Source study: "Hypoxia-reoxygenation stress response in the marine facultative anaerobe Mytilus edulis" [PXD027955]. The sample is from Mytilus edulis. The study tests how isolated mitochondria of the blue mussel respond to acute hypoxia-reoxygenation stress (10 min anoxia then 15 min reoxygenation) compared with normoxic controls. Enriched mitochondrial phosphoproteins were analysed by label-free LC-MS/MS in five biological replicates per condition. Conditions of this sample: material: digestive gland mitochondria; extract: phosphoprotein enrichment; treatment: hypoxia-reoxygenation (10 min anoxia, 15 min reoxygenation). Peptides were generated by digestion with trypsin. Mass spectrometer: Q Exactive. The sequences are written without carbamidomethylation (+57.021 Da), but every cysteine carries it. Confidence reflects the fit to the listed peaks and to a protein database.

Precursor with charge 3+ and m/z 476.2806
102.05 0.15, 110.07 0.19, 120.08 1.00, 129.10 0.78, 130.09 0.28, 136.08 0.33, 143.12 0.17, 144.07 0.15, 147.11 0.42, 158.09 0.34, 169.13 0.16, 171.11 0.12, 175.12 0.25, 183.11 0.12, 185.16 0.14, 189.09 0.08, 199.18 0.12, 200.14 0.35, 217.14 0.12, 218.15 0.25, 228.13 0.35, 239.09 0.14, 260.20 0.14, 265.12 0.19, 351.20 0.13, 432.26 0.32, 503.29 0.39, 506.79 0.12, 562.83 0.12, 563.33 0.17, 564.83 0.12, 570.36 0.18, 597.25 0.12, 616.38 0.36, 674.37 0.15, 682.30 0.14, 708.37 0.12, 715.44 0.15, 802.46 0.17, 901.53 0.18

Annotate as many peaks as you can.
147.11 y1+ | 218.15 y2+ | 674.37 y6+ | 802.46 y7+ | 901.53 y8+ | 564.83 y10++ | 129.10 y1-H2O+ | 130.09 y1-NH3+ | 200.14 y2-H2O+ | 158.09 a2+

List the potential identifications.
NALNIVKDDLIAK
Confidence: 0.98
Other candidates: none in contention

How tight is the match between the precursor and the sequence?
m/z calculated: 476.2803. Resulting error: +0.6 ppm.

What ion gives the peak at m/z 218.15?
m/z 218.15 is due to y2+, that is, the last 2 residues (AK), charge 1+.

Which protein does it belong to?
SPAG9 (MEDL_18121, A0A8S3R9W6), residues 513 to 525.